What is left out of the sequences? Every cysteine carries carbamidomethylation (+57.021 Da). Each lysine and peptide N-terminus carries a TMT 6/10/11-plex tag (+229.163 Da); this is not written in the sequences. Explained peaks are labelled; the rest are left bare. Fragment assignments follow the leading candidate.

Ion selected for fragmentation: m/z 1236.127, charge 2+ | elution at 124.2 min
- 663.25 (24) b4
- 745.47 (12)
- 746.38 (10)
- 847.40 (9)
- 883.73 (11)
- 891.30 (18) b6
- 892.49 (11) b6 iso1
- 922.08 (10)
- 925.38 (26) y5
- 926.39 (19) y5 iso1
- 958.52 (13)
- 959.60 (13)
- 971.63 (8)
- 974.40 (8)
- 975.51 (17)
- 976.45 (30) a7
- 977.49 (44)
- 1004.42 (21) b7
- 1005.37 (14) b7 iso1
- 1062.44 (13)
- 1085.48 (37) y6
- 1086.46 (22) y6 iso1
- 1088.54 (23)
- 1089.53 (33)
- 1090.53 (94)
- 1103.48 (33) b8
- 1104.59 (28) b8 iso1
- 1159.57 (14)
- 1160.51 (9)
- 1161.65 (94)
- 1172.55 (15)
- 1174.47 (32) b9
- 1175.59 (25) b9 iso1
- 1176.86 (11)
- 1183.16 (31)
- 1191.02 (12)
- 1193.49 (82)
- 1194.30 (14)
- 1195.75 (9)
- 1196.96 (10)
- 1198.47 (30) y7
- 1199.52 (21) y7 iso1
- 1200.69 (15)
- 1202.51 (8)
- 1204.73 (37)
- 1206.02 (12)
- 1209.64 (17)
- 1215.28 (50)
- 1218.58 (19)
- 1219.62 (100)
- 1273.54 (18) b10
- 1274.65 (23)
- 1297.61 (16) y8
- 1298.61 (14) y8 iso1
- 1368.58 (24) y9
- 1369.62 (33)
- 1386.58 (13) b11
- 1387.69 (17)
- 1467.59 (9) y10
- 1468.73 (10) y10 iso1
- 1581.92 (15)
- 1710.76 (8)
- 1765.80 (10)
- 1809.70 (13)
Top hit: GCTDVELVAVICPYCEK 99%
Mods: only the fixed ones
Monoisotopic mass: 2470.2312 Da
Bonds covered: 8 of 16
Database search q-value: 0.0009
Species: Mus musculus
Measured neutral mass: 2470.239 Da
Stretches of unproven order: G1-D4, V5-E6, P13-K17

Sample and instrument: The origin of the sample is Mus musculus. Recorded for this sample: strain: C57BL/6J background; material: hippocampus; time: postnatal day 20; extract: total proteome (phospho-enrichment flow-through), high-pH reversed-phase fraction; tmt mix: 5 control and 5 Ndr1/2 double knockout hippocampi; fraction: high-pH fraction 4. Protease: trypsin. Instrument and fragmentation method: Orbitrap Eclipse, CID. Fragment tolerance: 0.5 m/z.